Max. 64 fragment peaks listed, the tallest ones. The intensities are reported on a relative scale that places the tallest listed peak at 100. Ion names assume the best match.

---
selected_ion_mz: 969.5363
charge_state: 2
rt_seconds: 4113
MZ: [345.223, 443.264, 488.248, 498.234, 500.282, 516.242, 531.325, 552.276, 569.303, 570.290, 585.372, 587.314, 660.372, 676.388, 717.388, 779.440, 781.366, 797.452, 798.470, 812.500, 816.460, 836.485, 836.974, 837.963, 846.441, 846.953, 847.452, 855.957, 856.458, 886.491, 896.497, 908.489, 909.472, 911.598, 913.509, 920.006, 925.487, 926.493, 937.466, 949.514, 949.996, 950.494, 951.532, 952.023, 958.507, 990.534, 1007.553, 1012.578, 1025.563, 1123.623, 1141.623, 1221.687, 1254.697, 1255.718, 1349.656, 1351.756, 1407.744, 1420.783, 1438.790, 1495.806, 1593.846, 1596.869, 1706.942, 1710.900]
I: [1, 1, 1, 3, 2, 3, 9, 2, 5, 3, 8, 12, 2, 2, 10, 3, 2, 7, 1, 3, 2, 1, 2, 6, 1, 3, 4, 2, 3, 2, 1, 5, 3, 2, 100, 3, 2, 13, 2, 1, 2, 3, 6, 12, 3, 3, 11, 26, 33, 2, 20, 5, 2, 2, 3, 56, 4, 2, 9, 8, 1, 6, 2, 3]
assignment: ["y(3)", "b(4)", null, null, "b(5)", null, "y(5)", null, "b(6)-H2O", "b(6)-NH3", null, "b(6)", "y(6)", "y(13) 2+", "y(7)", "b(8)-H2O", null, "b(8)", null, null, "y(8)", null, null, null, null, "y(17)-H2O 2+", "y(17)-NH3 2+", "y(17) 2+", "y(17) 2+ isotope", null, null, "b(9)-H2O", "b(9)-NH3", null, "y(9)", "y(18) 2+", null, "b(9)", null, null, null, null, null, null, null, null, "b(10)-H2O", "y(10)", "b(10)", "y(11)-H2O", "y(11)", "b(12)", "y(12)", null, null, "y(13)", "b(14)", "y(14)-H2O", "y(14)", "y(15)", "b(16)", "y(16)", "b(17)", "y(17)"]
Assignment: VKNTGSPIQ[+0.9840]VPVGQ[+0.9840]SVLGR
Assignment confidence: very high
Could also be: nothing close
Modified residues: deamidation on Q9 and deamidation on Q14
Elemental formula: C84H144N24O28
Calculated mass: 1937.0582 Da
Precursor mass error: -0.1 ppm
Share of listed intensity explained: 84%

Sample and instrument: Digestion: trypsin. Mass spectrometer LTQ Orbitrap Velos, fragmentation CID.